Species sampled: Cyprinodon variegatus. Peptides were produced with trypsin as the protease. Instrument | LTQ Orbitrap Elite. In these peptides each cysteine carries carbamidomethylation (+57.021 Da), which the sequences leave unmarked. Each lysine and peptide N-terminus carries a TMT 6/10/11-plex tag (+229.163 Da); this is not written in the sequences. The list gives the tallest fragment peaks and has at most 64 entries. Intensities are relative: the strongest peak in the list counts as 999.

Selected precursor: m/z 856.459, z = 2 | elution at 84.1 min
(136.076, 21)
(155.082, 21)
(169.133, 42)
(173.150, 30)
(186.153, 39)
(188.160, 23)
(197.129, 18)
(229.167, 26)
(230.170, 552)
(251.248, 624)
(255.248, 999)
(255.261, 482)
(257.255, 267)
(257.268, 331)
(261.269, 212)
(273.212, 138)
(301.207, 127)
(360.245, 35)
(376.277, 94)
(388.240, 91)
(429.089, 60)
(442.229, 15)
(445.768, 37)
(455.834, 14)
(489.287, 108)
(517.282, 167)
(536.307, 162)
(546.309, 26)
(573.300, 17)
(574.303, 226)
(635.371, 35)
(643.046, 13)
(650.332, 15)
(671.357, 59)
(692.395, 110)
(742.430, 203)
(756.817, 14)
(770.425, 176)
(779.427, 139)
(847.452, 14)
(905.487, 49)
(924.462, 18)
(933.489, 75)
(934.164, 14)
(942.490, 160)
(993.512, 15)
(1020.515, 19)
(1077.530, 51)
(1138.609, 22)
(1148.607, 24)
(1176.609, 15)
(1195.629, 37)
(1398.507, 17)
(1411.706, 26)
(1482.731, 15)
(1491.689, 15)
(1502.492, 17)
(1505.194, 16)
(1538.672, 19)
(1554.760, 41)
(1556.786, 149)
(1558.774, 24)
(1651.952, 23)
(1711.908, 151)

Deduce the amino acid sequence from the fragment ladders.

With m/z 856.459 and charge 2+, the precursor has a neutral mass of 1710.903 Da.

Reading the y ions from the C-terminus, with water plus a proton (19.018) as the start:
y1 376.277: +357.259 = K(+229.16)
y2 536.307: +160.030 = C(+57.02)
y3 635.371: +99.064 = V
y4 692.395: +57.024 = G
y5 779.427: +87.032 = S
y6 942.490: +163.063 = Y
y8 1138.609: +196.119 = a gap consistent with P + V
y9 1195.629: +57.020 = G
y11 1411.706: +216.077 = a gap consistent with D + T, or E + S
From: last y ion; to: whole peptide (MH+); difference: 300.20 = A with the terminal +229.16

b-ion series, N-terminus onward, starting at 1.007 (a proton):
b1 301.207: +300.200 = A with the terminal +229.16
b2 388.240: +87.033 = S
b3 517.282: +129.042 = E
b4 574.303: +57.021 = G
b5 671.357: +97.054 = P
b6 770.425: +99.068 = V
b7 933.489: +163.064 = Y
b8 1020.515: +87.026 = S
b9 1077.530: +57.015 = G
b10 1176.609: +99.079 = V
Interval from the last b ion to the full peptide (MH+ less H2O): 517.29 = a gap consistent with C(+57.02) + K(+229.16)

The sequence assigned to this spectrum is ASEGPVYSGVCK, and its computed mass is 1710.902 Da.

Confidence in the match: very strong
Assignments:
m/z 136.076: immonium Y
m/z 230.170: intact tag
m/z 273.212: a1
m/z 301.207: b1
m/z 360.245: a2
m/z 376.277: y1
m/z 388.240: b2
m/z 489.287: a3
m/z 517.282: b3
m/z 536.307: y2
m/z 546.309: a4
m/z 574.303: b4
m/z 635.371: y3
m/z 671.357: b5
m/z 692.395: y4
m/z 742.430: a6
m/z 770.425: b6
m/z 779.427: y5
m/z 847.452: precursor-H2O++
m/z 905.487: a7
m/z 933.489: b7
m/z 942.490: y6
m/z 1020.515: b8
m/z 1077.530: b9
m/z 1138.609: y8
m/z 1148.607: a10
m/z 1176.609: b10
m/z 1195.629: y9
m/z 1411.706: y11
m/z 1711.908: precursor